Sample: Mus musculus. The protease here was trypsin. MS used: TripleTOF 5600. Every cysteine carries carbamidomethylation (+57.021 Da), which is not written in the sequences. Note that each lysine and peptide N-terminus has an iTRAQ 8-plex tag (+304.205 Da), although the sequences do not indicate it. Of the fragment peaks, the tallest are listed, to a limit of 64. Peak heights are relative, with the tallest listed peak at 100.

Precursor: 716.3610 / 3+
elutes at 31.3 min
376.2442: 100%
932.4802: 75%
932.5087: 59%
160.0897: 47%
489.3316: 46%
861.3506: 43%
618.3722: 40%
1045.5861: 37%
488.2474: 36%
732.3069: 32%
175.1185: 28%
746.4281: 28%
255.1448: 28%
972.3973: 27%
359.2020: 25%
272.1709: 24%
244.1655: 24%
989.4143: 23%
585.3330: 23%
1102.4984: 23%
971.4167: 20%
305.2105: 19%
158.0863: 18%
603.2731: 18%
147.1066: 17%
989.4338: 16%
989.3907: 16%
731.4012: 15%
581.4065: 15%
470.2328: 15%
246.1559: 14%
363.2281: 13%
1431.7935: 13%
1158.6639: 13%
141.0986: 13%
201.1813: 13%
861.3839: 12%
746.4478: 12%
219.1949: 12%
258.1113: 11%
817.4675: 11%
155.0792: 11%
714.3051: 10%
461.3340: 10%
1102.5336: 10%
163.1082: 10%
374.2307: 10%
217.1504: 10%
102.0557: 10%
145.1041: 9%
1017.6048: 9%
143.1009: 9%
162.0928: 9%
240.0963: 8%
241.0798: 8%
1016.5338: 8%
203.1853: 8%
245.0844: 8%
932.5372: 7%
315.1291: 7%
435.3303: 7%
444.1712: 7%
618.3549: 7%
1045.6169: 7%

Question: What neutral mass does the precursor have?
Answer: Subtract 1.00728 from the m/z and multiply the result by 3: 2146.061 Da.

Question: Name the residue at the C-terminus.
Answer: It is arginine (R).

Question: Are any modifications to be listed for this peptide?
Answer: None.

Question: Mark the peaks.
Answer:
* 376.2442 = b_1
* 932.5087 = b_6
* 489.3316 = b_2
* 861.3506 = y_7
* 618.3722 = b_3
* 1045.5861 = b_7
* 488.2474 = y_4
* 732.3069 = y_6
* 175.1185 = y_1
* 746.4281 = b_4
* 255.1448 = y_2-NH3
* 972.3973 = y_8-NH3
* 359.2020 = y_3
* 272.1709 = y_2
* 989.4143 = y_8
* 1102.4984 = y_9
* 971.4167 = y_8-H2O
* 305.2105 = whole tag
* 603.2731 = y_5
* 470.2328 = y_4-H2O
* 1158.6639 = b_8
* 817.4675 = b_5
* 714.3051 = y_6-H2O
* 461.3340 = a_2
* 102.0557 = E immonium
* 315.1291 = QAD internal
* 444.1712 = EQAD internal

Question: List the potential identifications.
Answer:
1. AIEQADLLQEEDESPR | firm

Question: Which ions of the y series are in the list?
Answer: y1, y2, y3, y4, y5, y6, y7, y8 and y9.

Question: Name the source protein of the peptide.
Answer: AP-1 complex subunit sigma-1A (Ap1s1, P61967), residues 134 to 149.